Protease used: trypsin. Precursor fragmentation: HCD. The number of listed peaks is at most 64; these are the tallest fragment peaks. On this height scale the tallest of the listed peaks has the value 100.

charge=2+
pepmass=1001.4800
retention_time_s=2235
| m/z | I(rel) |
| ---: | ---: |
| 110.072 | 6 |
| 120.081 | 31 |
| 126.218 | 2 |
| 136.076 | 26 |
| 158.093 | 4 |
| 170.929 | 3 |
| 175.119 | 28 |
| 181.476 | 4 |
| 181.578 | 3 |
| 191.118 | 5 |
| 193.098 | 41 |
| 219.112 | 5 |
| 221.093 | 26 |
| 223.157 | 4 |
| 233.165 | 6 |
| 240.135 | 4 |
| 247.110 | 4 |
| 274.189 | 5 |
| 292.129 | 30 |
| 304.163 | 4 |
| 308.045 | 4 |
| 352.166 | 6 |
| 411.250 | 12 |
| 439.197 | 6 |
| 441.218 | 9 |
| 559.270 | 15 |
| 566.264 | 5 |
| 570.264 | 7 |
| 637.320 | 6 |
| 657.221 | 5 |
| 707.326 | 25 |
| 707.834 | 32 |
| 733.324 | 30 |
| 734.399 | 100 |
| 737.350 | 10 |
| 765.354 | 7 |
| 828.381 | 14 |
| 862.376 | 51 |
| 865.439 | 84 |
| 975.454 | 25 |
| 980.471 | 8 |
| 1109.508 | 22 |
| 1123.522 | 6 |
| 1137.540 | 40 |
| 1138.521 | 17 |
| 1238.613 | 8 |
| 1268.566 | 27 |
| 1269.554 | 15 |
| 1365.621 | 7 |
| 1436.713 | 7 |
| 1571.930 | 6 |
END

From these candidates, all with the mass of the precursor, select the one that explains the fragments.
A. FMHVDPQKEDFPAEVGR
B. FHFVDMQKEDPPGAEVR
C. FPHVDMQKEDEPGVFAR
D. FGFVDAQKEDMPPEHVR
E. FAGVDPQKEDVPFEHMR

The answer is FGFVDAQKEDMPPEHVR, option D.

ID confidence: near certain
Peak identities:
| m/z | ion |
|---|---|
| 175.119 | y1 |
| 274.189 | y2 |
| 411.250 | y3 |
| 734.399 | y6 |
| 865.439 | y7 |
| 980.471 | y8 |
| 1109.508 | y9 |
| 1436.713 | y12 |
| 352.166 | b3 |
| 566.264 | b5 |
| 765.354 | b7 |
| 1137.540 | b10 |
| 1268.566 | b11 |
| 1365.621 | b12 |
| 158.093 | y1-NH3 |
| 110.072 | imm. H |
| 120.081 | imm. F |